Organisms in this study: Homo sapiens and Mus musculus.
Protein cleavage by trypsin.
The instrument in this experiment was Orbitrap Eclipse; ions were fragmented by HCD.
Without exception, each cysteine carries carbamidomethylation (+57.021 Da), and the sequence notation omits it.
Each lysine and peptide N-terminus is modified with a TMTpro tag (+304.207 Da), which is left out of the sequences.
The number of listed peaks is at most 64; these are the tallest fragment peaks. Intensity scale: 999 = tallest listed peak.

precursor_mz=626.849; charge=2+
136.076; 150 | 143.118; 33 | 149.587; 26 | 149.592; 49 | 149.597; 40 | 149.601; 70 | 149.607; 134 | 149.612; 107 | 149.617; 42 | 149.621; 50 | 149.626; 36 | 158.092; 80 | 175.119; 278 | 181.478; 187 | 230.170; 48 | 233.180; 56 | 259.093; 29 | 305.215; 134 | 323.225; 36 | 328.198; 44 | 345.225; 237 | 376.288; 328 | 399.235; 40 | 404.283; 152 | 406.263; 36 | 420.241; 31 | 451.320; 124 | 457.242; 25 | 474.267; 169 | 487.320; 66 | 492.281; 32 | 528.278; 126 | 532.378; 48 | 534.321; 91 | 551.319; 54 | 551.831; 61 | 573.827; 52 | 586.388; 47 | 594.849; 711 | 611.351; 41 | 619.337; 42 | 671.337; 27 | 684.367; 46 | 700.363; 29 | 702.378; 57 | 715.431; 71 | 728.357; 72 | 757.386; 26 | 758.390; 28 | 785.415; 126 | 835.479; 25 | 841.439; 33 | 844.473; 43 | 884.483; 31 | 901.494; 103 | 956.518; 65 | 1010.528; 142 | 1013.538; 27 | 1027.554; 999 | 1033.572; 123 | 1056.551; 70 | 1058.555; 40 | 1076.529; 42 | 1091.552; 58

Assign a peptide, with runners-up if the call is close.
VM[Oxidation]VEEGLR 99%

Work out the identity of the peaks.
- 175.119: y1
- 345.225: y3
- 474.267: y4
- 702.378: y6
- 404.283: b1
- 551.319: b2
- 158.092: y1-NH3
- 328.198: y3-NH3
- 457.242: y4-NH3
- 684.367: y6-H2O
- 785.415: y7-CH4SO
- 487.320: b2-CH4SO
- 586.388: b3-CH4SO
- 715.431: b4-CH4SO
- 844.473: b5-CH4SO
- 901.494: b6-CH4SO
- 376.288: a1
- 594.849: precursor-CH4SO(2+)
- 305.215: tag ion